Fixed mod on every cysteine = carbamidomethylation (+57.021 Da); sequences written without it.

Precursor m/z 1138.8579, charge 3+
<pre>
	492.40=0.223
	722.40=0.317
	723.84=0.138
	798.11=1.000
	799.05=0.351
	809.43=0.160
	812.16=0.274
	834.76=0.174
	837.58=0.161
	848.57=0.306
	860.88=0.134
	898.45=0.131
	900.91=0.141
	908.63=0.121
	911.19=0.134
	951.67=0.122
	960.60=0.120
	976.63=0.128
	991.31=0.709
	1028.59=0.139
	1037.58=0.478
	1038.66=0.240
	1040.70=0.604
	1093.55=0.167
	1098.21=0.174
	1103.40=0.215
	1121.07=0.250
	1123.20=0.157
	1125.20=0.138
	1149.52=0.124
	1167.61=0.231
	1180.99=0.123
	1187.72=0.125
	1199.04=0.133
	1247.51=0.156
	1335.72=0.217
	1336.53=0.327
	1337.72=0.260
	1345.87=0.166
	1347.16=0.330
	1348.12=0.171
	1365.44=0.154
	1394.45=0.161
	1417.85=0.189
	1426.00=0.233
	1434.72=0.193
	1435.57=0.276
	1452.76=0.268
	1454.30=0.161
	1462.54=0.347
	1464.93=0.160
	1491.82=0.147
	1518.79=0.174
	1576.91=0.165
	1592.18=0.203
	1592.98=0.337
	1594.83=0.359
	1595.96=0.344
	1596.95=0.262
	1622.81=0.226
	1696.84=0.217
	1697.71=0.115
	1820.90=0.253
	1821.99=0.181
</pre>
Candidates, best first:
  ADDSGFQSNNLWVGS(+27.99)LTPETTESDLTELFGR 30%
  ADDSGFQSNNLWVGSLT(+27.99)PETTESDLTELFGR 10%
The site of the modification is ambiguous.
Peaks accounted for (first sequence):
  492.40 y(4)
  722.40 y(6)
  798.11 y(14)^2+
  848.57 y(15)^2+
  911.19 b(17)^2+
  991.31 y(18)^2+
  1037.58 y(9)
  1038.66 y(9) isotope
  1040.70 y(19)^2+
  1149.52 b(11)
  1247.51 y(22)^2+
  1335.72 b(12)
  1347.16 b(25)^2+
  1434.72 b(13)
  1462.54 b(27)^2+
  1491.82 b(14)
  1518.79 b(28)^2+
  1592.18 b(29)^2+
  1594.83 y(14)
  1595.96 y(14) isotope
  1820.90 b(17)
  1821.99 b(17) isotope

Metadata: Sample: Arabidopsis thaliana. The peptides come from proteins digested with trypsin. Acquisition instrument: LTQ Orbitrap Velos. MS2 resolution: low (0.5 m/z tolerance).